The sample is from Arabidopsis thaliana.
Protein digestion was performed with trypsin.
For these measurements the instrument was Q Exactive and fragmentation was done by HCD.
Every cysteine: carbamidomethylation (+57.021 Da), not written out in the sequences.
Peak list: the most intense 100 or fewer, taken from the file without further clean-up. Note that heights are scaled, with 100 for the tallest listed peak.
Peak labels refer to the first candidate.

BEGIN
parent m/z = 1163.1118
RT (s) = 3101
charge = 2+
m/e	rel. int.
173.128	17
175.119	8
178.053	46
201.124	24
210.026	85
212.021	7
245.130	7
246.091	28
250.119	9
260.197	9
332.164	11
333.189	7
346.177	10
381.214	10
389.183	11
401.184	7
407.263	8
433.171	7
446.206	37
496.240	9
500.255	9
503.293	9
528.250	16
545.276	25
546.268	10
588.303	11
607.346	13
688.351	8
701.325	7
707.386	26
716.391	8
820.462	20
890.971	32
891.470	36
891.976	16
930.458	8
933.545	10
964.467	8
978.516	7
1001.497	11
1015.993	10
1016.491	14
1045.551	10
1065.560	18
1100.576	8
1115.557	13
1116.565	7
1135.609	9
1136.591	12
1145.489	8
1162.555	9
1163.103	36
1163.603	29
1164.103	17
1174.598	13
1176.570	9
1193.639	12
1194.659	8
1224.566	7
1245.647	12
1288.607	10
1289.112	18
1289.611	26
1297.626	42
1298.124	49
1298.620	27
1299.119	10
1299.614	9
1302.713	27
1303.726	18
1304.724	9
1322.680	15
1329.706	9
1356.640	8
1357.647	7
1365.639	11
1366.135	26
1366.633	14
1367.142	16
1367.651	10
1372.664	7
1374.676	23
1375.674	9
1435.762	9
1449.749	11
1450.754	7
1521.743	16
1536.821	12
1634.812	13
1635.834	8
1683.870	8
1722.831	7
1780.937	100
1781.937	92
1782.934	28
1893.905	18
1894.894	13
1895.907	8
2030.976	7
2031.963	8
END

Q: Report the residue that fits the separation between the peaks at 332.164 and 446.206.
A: Observed difference: 114.042. Matching residue: asparagine (N). Residue mass: 114.043.

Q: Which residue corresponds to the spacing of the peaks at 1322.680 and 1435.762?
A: Delta = 113.082; match: leucine or isoleucine (L/I) (residue mass 113.084).

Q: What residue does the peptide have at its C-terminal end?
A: It is lysine (K).

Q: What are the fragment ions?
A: 260.20 [y2], 407.26 [y3], 607.35 [y5], 978.52 [y8], 1193.64 [y10], 1322.68 [y11], 1435.76 [y12], 1536.82 [y13], 1683.87 [y14], 1780.94 [y15], 890.97 [y15++], 201.12 [b2], 332.16 [b3], 446.21 [b4], 545.28 [b5], 528.25 [b5-NH3], 173.13 [a2], 1163.10 [precursor++], 346.18 [PFT internal], 588.30 [PFTLE internal], 891.47 [y15++ iso1], 891.98 [y15++ iso2], 1163.60 [precursor++ iso1], 1164.10 [precursor++ iso2], 1781.94 [y15 iso1], 1782.93 [y15 iso2]

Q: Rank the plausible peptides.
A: SLMNVPFTLEKSELEAEFIK, 90%

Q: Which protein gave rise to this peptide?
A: Phosphoserine aminotransferase 1, chloroplastic (PSAT1, Q96255), residues 364 to 383; the same sequence is also encoded elsewhere (other genes: 5).

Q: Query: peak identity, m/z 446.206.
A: The peak at m/z 446.206 belongs to b4, i.e. the first 4 residues (SLMN), charge 1+.

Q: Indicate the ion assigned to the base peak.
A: m/z: 1780.937 | Ion: y15 | Description: the last 15 residues (PFTLEKSELEAEFIK), charge 1+

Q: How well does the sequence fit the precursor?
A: Calculated m/z: 1163.1060; error: +5.0 ppm.